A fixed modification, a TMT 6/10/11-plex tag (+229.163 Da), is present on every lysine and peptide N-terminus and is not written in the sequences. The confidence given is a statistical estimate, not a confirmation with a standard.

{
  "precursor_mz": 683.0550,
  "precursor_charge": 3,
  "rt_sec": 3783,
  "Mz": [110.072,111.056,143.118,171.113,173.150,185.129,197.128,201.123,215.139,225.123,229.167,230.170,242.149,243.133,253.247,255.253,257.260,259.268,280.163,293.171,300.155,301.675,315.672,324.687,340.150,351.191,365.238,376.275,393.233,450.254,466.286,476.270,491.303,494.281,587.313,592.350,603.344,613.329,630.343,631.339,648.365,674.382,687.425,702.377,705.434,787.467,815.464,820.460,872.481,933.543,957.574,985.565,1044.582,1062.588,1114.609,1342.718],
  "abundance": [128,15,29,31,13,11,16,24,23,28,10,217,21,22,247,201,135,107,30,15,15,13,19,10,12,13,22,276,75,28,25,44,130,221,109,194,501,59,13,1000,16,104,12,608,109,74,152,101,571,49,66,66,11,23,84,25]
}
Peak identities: y1 +K (376.275) | y2 +D (491.303) | y3 +T (592.350) | y4 +L (705.434) | y5 +D (820.460) | y6 +L (933.543) | y7 +E (1062.588) | b1 +Y (393.233) | b2 +T (494.281) | b3 +H (631.339) | b4 +A (702.377) | b5 +L (815.464) | b6 +G (872.481) | b7 +L (985.565) | b8 +E (1114.609) | b10 +LD (1342.718) | y4-H2O (687.425) | y7-H2O (1044.582) | b2-H2O (476.270) | b3-H2O (613.329) | a1 (365.238) | a2 (466.286) | a3 (603.344) | a4 (674.382) | a5 (787.467) | a7 (957.574) | internal LG-CO (143.118) | internal LG (171.113) | internal AL (185.129) | internal LT-H2O (197.128) | internal LT (215.139) | internal LE-H2O (225.123) | internal ALG (242.149) | internal LE (243.133) | internal GLE (300.155) | immonium H (110.072) | cleaved tag (230.170)
Candidates:
1. YTHALGLELDLTDK [confident]
Theoretical neutral mass: 2046.1403 Da | Error: +1.4 ppm | Backbone bonds with an ion: 13 of 13 | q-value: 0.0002 | Observed mass: 2046.143 Da

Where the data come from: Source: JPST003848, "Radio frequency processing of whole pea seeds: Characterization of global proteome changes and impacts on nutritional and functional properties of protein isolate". The sample comes from Lathyrus oleraceus subsp. oleraceus. Recorded for this sample: material: seed protein isolate. The proteins were cleaved with trypsin. Instrument = Q Exactive.